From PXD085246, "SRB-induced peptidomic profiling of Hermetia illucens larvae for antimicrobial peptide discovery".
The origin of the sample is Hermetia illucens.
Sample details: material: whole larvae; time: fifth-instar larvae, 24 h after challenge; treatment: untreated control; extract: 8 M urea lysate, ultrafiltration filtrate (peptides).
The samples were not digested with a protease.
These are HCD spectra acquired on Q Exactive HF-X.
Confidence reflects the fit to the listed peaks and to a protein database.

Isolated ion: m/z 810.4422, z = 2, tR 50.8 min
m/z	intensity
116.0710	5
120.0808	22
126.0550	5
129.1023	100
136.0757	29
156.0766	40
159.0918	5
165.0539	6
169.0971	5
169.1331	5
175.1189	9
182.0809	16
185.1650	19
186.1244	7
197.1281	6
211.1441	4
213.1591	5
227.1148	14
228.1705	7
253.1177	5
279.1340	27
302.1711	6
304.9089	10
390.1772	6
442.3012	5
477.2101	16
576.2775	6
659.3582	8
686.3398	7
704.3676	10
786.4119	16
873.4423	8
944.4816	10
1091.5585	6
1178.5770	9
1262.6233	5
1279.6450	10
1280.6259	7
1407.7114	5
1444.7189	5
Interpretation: IVKTSFASPLVSYAH - 50%; or IVKTSFASPIVSYAH - 50%
The sequence fits with Ile and with Leu.
Observed mass: 1618.870 Da
Peak labels, taking the likeliest candidate:
120.0808 → Imm-F
136.0757 → Imm-Y
156.0766 → y1
185.1650 → a2
211.1441 → internal-PL
213.1591 → b2
227.1148 → y2
228.1705 → internal-VK
390.1772 → y3
442.3012 → b4
477.2101 → y4
576.2775 → y5
704.3676 → y13 2+
786.4119 → y7
873.4423 → y8
944.4816 → y9
1091.5585 → y10
1178.5770 → y11
1279.6450 → y12
1407.7114 → y13